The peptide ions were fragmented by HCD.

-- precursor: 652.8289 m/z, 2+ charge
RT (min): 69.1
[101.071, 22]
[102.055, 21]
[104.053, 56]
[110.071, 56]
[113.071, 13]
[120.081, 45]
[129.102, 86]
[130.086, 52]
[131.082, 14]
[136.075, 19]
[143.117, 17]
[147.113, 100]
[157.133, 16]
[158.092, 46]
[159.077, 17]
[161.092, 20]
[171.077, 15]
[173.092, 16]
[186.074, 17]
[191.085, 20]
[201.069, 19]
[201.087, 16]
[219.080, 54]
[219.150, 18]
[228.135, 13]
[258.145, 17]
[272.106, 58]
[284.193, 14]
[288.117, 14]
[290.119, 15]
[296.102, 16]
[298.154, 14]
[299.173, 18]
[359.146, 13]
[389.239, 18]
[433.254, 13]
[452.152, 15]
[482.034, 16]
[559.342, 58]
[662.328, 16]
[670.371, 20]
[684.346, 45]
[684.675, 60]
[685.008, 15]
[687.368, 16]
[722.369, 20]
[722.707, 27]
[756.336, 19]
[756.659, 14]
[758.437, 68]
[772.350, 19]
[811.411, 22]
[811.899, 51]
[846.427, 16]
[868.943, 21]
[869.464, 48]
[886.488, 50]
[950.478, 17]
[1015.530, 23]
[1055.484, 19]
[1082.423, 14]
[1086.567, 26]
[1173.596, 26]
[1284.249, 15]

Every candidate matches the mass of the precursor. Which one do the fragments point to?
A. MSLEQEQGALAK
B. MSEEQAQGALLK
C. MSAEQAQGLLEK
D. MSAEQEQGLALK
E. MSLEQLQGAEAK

Answer: C

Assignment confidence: firm, 99%
Fragment assignments:
mz,ion
147.113,y1
129.102,y1-H2O
758.437,y7
559.342,y5
272.106,b3-H2O
104.053,immonium M
219.080,b2
130.086,y1-NH3
886.488,y8
869.464,y8-NH3
1086.567,y10
1173.596,y11
1015.530,y9
101.071,immonium Q
102.055,immonium E
670.371,y6-NH3
191.085,a2
201.069,b2-H2O
389.239,y3
159.077,internal-SA
258.145,y2-H2O
201.087,internal-AE
173.092,internal-AE-CO
290.119,b3
288.117,internal-SAE
131.082,internal-SA-CO
284.193,internal-GLL